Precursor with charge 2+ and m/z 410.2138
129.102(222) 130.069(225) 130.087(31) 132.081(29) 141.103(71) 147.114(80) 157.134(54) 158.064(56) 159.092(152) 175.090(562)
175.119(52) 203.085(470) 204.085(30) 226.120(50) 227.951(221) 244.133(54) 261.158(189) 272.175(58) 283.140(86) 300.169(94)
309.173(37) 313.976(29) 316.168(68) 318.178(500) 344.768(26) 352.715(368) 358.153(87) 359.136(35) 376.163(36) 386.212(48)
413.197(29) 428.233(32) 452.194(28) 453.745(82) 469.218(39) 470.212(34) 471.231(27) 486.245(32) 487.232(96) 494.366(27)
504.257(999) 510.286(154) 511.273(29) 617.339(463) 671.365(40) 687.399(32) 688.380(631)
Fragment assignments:
147.114  y1
261.158  y2
318.178  y3
504.257  y4
617.339  y5
309.173  y5++
688.380  y6
203.085  b2
316.168  b3
129.102  y1-H2O
130.087  y1-NH3
244.133  y2-NH3
300.169  y3-H2O
486.245  y4-H2O
487.232  y4-NH3
175.090  a2
358.153  internal WGN
428.233  internal AIWG
159.092  imm W
Suggested sequence: MAIWGNK
Confidence in the match: confident, 99%
Other contenders: n/a
Mods: none | Chemical formula: C37H58N10O9S | Matched intensity: 71% | Observed mass: 818.413 Da | Order not shown by the fragments: none

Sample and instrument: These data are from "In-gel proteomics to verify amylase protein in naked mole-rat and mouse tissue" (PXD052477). Species in the dataset: Mus musculus and Heterocephalus glaber. Sample conditions: extract: in-gel tryptic digest. Peptides were generated by digestion with trypsin. Fragmentation by HCD; spectra measured on Orbitrap Exploris 480.